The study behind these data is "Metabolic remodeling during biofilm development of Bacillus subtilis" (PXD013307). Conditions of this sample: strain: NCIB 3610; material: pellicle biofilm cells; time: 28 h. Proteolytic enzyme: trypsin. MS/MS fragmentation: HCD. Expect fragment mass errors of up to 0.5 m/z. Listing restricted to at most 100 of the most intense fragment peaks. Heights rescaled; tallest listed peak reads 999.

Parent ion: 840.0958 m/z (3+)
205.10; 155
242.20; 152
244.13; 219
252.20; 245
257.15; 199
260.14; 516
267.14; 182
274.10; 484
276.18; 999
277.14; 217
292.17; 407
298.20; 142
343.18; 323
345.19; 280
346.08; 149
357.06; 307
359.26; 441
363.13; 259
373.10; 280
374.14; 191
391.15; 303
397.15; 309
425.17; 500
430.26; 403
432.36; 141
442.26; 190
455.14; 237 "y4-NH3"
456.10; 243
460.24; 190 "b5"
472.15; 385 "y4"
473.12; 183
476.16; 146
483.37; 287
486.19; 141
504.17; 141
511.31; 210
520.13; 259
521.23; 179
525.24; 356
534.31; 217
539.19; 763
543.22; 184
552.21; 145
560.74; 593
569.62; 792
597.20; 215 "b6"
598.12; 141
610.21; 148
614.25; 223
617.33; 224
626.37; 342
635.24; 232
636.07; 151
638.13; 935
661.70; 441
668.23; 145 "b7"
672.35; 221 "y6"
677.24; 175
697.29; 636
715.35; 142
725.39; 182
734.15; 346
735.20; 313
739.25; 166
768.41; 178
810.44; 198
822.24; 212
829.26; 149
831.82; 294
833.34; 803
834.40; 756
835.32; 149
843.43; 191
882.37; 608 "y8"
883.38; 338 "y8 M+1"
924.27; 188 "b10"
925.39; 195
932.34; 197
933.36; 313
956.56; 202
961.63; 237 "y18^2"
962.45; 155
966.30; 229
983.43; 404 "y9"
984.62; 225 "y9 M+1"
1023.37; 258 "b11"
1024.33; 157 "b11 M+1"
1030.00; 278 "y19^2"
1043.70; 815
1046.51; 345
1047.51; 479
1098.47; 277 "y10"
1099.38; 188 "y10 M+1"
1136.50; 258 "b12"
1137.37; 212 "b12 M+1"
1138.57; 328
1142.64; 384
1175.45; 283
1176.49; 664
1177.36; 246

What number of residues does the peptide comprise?
24 residues.

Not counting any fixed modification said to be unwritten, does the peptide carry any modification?
No reportable modification.

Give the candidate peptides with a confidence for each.
- TDSGVHAAGQVIHFDTPLSIPAER: 99%